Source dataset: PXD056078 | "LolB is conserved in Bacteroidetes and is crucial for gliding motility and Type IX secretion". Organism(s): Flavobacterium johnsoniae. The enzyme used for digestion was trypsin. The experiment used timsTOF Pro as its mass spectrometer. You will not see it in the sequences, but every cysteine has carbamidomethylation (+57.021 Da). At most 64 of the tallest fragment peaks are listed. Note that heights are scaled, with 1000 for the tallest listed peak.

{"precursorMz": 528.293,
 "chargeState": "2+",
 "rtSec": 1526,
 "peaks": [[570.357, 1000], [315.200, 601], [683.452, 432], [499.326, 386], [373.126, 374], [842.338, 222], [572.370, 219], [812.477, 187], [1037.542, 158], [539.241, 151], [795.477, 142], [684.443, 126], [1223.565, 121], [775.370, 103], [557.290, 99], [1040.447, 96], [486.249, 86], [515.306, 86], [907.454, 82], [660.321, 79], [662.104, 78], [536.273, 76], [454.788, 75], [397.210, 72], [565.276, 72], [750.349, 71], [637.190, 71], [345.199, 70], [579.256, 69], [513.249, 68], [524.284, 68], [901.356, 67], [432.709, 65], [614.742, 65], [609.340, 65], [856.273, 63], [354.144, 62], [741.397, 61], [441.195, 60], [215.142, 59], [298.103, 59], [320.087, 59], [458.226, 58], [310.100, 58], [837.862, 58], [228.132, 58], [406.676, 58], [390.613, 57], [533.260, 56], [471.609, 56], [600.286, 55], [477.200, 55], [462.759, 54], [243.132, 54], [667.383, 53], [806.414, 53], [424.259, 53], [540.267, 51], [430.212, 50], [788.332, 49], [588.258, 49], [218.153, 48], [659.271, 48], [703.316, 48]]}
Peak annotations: {"218.153": "y2", "243.132": "int(EL)", "315.200": "y3", "462.759": "y9-NH3++", "499.326": "y5", "539.241": "b6-H2O", "570.357": "y6", "683.452": "y7", "795.477": "y8-NH3", "812.477": "y8"}
Ranked matches:
  GGEELAAIPAK (0.99)
Chemical formula: C46H78N12O16 | Calculated monoisotopic mass: 1054.5659 Da | Intensity explained: 41% | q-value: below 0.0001 | Organism: Flavobacterium johnsoniae | Precursor neutral mass: 1054.571 Da | Stretches of unproven order: G1-E3, A7-I8, A10-K11